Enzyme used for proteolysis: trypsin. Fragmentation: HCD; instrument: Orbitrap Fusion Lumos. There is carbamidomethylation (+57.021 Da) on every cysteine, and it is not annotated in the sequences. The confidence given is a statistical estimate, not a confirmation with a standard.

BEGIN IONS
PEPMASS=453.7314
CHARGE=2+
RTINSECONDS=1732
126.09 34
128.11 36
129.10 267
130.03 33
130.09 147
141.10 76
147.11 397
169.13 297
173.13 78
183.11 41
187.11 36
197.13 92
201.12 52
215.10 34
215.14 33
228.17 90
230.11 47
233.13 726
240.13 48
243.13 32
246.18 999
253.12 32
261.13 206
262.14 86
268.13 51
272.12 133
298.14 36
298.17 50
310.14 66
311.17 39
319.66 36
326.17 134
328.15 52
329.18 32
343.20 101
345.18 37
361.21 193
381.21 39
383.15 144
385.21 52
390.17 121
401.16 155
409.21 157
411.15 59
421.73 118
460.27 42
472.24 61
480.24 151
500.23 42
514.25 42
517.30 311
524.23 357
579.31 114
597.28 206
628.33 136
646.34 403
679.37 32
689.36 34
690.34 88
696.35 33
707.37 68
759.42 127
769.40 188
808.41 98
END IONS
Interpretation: M(+15.99)LEGVDVK
Est. probability: 99%
Not ruled out: none
PTMs: oxidation on M1; Formula: C38H67N9O14S; Calculated monoisotopic mass: 905.4528 Da; Error: -5.0 ppm; Cleavages seen: 7 of 7; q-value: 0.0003; Observed mass: 905.448 Da
Interpreted peaks: y1 at 147.11 | y2 at 246.18 | y3 at 361.21 | y4 at 460.27 | y5 at 517.30 | y6 at 646.34 | y7 at 759.42 | b2 at 261.13 | b3 at 390.17 | y1-H2O at 129.10 | y1-NH3 at 130.09 | y2-H2O at 228.17 | y3-H2O at 343.20 | y6-H2O at 628.33 | b2-CH4SO at 197.13 | b3-CH4SO at 326.17 | b6-CH4SO at 597.28 | b7-CH4SO at 696.35 | a2 at 233.13 | parent-CH4SO^2+ at 421.73 | internal VD-CO at 187.11 | internal VD at 215.10 | internal LE-CO at 215.14 | internal LE at 243.13 | internal GVD at 272.12 | internal EGVD at 401.16